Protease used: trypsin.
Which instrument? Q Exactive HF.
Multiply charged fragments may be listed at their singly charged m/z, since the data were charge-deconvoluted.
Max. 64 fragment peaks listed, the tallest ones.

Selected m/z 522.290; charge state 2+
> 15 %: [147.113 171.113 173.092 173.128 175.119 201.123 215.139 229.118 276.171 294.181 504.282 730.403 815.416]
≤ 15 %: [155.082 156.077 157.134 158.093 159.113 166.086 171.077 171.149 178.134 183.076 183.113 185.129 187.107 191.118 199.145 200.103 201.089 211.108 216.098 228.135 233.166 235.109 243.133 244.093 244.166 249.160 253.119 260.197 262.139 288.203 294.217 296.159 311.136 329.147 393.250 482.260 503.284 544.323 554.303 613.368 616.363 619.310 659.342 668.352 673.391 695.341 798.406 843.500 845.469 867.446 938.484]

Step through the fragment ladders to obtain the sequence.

With m/z 522.290 and charge 2+, the precursor has a neutral mass of 1042.565 Da.

y series | from C-terminus | start H2O + H+ (19.018):
y1 147.113: +128.095 = K
y2 260.197: +113.084 = L/I
y4 503.284: +243.087 = a gap that could be D + Q, or E + N, or G + W
y5 616.363: +113.079 = L/I
y6 673.391: +57.028 = G
y7 730.403: +57.012 = G
y8 843.500: +113.097 = L/I
Spacing between the final y ion and MH+: 200.07 = a gap that could be A + E, or C + P

Together the steps give [gap 200.07]LGGL[gap 243.087]LK, with each open stretch written as its mass. L = Leu or Ile.

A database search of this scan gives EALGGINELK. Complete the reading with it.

The gap of 200.07 is EA, calculated 200.080.
The gap of 243.087 is NE, calculated 243.086.
The whole peptide comes to 1042.566 Da, against 1042.565 measured.

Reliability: 99%
Explained peaks:
147.113,y1
173.092,a2
183.076,b2-H2O
201.089,b2
228.135,int. LGG
260.197,y2
296.159,b3-H2O
503.284,y4
616.363,y5
673.391,y6
730.403,y7
843.500,y8